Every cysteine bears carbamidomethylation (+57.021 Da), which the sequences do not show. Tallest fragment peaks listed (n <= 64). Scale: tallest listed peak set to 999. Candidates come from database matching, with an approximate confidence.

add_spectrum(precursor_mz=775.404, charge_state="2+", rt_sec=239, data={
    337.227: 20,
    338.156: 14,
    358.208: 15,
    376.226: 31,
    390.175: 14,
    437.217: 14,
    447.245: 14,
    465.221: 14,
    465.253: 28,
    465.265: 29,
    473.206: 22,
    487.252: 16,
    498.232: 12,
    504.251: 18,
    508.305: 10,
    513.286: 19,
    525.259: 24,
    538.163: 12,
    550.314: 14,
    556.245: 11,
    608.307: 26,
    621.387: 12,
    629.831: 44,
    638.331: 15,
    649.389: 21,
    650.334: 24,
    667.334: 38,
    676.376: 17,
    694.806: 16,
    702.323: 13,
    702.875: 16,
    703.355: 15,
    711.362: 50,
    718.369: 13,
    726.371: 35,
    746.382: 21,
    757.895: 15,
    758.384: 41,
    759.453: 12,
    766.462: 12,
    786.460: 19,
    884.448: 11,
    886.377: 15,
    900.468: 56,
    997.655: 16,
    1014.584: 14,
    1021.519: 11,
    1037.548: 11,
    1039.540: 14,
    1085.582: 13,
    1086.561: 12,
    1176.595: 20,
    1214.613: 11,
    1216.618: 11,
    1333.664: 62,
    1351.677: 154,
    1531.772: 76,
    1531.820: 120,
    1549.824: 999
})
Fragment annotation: 376.23 [y3], 513.29 [y4], 650.33 [y5], 1085.58 [y9], 1214.61 [y10], 1351.68 [y11], 465.25 [b4], 649.39 [b6], 900.47 [b8], 1037.55 [b9], 638.33 [b11 2+], 358.21 [y3-H2O], 746.38 [y6-H2O], 1333.66 [y11-H2O], 667.33 [y11-H2O 2+], 447.25 [b4-H2O], 1549.82 [prec]
Shortlist: {"VVHEALHNHHTQK": "99%"}
Elemental formula: C67H104N24O19; Calculated monoisotopic mass: 1548.7910 Da; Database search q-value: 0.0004; Neutral mass: 1548.793 Da; Peptide ends: one end was not made by the enzyme; Stretches of unproven order: A5-L6, H7-N8, Q12-K13

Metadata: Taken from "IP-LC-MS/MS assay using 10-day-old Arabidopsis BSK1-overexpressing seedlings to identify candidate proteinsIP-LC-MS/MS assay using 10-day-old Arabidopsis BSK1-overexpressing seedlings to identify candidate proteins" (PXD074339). Source species: Arabidopsis thaliana. Conditions of this sample: material: seedlings; time: 10 days; extract: anti-GFP immunoprecipitation. Digestion protease: trypsin. Precursors were fragmented using CID; instrument: timsTOF Pro.